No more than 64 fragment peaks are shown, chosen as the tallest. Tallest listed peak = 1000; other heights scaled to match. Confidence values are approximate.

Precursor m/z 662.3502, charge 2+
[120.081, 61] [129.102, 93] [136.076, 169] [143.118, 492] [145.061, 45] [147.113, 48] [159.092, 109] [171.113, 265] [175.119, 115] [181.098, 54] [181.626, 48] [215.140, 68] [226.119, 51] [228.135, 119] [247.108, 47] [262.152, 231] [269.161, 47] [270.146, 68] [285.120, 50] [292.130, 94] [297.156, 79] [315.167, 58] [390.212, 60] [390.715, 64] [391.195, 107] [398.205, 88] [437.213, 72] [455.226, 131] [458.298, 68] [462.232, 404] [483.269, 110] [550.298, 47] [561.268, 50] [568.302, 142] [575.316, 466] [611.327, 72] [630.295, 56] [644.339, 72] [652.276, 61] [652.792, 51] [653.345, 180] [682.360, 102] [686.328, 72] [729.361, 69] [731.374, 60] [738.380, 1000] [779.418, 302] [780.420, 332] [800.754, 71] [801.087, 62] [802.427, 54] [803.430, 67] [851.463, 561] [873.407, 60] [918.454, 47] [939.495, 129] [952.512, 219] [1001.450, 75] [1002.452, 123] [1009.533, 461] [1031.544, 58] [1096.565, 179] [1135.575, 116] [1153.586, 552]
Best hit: GLGSGTLYIAESR (prob. 99%)
Precursor error: +2.1 ppm; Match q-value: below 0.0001; From protein: Methylosome subunit pICln (Clns1a, A0A9J7FN44); Species: Cricetulus griseus; Residues whose order the peaks leave open: G1-L2
Peak assignments: 175.119 [y1], 262.152 [y2], 391.195 [y3], 462.232 [y4], 575.316 [y5], 738.380 [y6], 851.463 [y7], 952.512 [y8], 1009.533 [y9], 1096.565 [y10], 1153.586 [y11], 171.113 [b2], 228.135 [b3], 315.167 [b4], 1135.575 [y11-H2O], 297.156 [b4-H2O], 455.226 [b6-H2O], 731.374 [b8-H2O], 143.118 [a2], 653.345 [p-H2O++], 145.061 [int. GS], 215.140 [int. TL], 136.076 [Imm-Y]

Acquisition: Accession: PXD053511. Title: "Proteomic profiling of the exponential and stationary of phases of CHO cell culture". The biological source of the sample is Cricetulus griseus. Sample details: strain: CHO-K1GS (non-antibody producing); material: cell pellet; medium: CD FortiCHO with 4 mM L-glutamine; treatment: cycloheximide before harvest; dose: 100 µg/ml for 5 min; time: 96 h (exponential phase). The peptides come from proteins digested with trypsin. Peptides were fragmented with HCD and the spectra were recorded on Orbitrap Eclipse.